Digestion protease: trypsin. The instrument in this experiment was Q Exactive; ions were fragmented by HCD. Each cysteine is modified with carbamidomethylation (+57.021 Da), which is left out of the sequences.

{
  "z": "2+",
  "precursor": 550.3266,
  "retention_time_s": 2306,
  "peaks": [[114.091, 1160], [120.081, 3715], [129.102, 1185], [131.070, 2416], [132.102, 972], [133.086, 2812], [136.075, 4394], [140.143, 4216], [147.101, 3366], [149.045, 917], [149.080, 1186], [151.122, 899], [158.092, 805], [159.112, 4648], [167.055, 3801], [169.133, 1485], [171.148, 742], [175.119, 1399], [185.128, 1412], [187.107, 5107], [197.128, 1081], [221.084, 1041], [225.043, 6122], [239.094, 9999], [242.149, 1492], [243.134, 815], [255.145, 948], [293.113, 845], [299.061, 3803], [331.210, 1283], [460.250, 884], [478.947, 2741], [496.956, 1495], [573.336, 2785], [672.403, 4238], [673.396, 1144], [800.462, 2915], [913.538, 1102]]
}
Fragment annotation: b2 at 187.11, a2 at 159.11, y6 at 672.40, y7 at 800.46, y5 at 573.34, y1 at 175.12, y3 at 331.21, y8 at 913.54, y4 at 460.25, y1-NH3 at 158.09
What it could be: {"SVLQVLEGVR": 0.99}
Mods: none
Calculated monoisotopic mass: 1098.6397 Da
Precursor error: -1.0 ppm
Share of listed intensity explained: 28%
Observed mass: 1098.639 Da